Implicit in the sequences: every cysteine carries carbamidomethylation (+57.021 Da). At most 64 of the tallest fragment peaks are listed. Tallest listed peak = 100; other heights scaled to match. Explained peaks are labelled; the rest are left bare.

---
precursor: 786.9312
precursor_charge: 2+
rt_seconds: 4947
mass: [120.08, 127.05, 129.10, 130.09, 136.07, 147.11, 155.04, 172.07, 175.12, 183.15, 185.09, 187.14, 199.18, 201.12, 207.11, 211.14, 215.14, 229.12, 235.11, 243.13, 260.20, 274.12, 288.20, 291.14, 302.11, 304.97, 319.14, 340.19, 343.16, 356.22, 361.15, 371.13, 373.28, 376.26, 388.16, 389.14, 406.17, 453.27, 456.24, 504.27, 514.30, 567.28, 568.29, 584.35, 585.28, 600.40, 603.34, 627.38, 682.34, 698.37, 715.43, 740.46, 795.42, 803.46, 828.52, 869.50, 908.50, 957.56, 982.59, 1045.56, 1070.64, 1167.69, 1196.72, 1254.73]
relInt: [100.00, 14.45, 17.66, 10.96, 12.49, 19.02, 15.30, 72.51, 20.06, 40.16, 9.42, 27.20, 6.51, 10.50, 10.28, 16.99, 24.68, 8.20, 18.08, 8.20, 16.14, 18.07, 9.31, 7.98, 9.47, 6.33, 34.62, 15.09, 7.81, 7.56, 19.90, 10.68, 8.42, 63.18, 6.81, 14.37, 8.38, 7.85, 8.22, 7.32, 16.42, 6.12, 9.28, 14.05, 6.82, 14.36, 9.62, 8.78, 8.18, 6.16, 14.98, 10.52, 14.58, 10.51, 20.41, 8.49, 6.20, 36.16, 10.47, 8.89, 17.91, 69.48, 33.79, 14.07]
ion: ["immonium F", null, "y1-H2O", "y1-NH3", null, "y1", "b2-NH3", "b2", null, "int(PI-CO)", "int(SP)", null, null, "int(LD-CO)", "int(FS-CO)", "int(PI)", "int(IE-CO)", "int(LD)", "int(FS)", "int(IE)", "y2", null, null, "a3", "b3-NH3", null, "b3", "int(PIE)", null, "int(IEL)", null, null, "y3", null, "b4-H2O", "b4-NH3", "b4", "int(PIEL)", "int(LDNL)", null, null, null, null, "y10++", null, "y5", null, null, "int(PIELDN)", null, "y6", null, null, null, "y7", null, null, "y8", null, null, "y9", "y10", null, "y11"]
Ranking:
- GNFSPIELDNLLLK 0.99
Precursor error: -5.1 ppm
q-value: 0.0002
Taxon: Mus musculus
Order taken from the database: G1-N2, N10-L11

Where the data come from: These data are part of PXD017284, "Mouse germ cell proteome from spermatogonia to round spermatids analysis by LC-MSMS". Source species: Mus musculus. Sample details: material: male germ cells; fraction: fraction 3. Proteins were proteolysed with trypsin. Fragmentation by HCD; spectra measured on Q Exactive HF.